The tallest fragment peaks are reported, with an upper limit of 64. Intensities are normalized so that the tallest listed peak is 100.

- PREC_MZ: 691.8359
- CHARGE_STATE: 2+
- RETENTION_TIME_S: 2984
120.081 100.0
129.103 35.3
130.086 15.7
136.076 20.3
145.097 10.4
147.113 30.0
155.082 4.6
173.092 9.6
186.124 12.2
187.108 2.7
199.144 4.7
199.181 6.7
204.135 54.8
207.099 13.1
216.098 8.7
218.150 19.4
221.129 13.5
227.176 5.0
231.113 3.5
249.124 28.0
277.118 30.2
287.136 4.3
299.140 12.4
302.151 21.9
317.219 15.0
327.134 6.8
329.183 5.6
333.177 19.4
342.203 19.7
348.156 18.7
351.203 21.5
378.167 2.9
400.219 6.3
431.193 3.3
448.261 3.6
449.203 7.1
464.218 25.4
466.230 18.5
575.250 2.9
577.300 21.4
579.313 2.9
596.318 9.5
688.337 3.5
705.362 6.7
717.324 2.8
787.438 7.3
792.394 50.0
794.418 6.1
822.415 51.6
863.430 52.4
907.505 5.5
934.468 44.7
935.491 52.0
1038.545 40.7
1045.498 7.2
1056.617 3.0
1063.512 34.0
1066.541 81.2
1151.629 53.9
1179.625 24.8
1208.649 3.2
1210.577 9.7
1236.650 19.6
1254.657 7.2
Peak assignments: 120.08 [immonium F], 129.10 [y1-H2O], 130.09 [y1-NH3], 145.10 [a2], 147.11 [y1], 155.08 [b2-H2O], 173.09 [b2], 218.15 [y2], 287.14 [internal ASQ], 302.15 [b3-H2O], 329.18 [internal SQL], 333.18 [y3], 348.16 [internal FEA], 378.17 [internal TFE], 400.22 [internal ASQL], 431.19 [b4-H2O], 449.20 [b4], 464.22 [y4], 577.30 [y5], 688.34 [y6-NH3], 705.36 [y6], 792.39 [y7], 863.43 [y8], 934.47 [y9], 1045.50 [y10-H2O], 1063.51 [y10], 1210.58 [y11]
Leading candidate: ATFEAASQLMDAK
Match confidence: 99%
Also possible: none
Modifications: none
Formula: C59H95N15O21S
Error: +1.8 ppm
Share of listed intensity explained: 46%
From protein: Small ribosomal subunit protein uS5 (rpsE, A0AAE6M9H1)
Precursor neutral mass: 1381.657 Da
Order not shown by the fragments: A1-T2
Probably mixed in: YYLRPEIMLGK (2+), giving 204.14 [y2], 317.22 [y3], 327.13 [b2], 448.26 [y4], 596.32 [b4], 787.44 [y7], 822.42 [b6], 1056.62 [y9], 1066.54 [b8], 1179.63 [b9], 1236.65 [b10]

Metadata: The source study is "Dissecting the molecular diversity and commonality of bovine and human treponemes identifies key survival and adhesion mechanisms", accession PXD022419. Conditions of this sample: organism: Treponema phagedenis; material: cell pellet. Enzyme used for proteolysis: trypsin. The peptides were measured on Q Exactive.